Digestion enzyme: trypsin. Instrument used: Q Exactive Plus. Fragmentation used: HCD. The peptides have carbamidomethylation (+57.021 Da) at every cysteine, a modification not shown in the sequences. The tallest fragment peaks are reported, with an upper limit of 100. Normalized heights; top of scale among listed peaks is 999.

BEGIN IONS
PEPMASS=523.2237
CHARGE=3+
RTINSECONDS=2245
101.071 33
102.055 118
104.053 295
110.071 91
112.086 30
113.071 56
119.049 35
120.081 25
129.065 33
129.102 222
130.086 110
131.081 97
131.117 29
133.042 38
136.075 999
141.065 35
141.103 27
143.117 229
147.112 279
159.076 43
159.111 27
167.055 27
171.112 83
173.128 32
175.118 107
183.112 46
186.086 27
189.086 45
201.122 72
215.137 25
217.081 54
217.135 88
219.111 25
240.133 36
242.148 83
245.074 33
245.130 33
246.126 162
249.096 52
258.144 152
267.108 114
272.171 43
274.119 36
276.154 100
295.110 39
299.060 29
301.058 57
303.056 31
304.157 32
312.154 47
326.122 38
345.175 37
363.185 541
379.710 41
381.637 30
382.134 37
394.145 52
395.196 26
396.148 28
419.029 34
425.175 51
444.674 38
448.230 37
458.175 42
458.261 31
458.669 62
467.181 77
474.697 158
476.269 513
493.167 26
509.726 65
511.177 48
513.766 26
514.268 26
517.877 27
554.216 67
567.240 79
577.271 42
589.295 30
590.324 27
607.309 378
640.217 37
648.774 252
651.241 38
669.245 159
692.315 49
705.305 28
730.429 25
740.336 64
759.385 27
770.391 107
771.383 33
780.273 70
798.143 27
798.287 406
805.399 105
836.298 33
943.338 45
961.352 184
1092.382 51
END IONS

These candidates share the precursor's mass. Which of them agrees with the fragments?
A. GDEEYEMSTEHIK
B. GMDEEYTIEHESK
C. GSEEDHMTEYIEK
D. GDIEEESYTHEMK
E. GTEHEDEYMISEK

GTEHEDEYMISEK, labeled E. How many b and y ions does each candidate match? 1 for A, 2 for B, 2 for C, 1 for D and 13 for E.

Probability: 99%
Peaks accounted for: [(102.06, "E immonium"), (104.05, "M immonium"), (110.07, "H immonium"), (129.10, "y_1-H2O"), (130.09, "y_1-NH3"), (131.08, "a_2"), (136.08, "Y immonium"), (141.07, "b_2-H2O"), (147.11, "y_1"), (159.08, "b_2"), (173.13, "internal-IS-CO"), (183.11, "internal-IS-H2O"), (189.09, "internal-SE-CO"), (201.12, "internal-IS"), (217.08, "internal-SE"), (217.14, "internal-MI-CO"), (245.07, "internal-ED"), (245.13, "internal-MI"), (249.10, "internal-EH-H2O"), (258.14, "y_2-H2O"), (267.11, "internal-EH"), (276.15, "y_2"), (295.11, "internal-YM"), (304.16, "y_5 2+"), (326.12, "b_6-H2O 2+"), (345.18, "y_3-H2O"), (363.19, "y_3"), (382.13, "internal-HED"), (396.15, "internal-EHE"), (425.18, "b_4"), (458.26, "y_4-H2O"), (476.27, "y_4"), (511.18, "internal-EHED"), (554.22, "b_5"), (589.30, "y_5-H2O"), (607.31, "y_5"), (651.24, "b_6-H2O"), (669.25, "b_6"), (780.27, "b_7-H2O"), (798.29, "b_7"), (943.34, "b_8-H2O"), (961.35, "b_8"), (1092.38, "b_9")]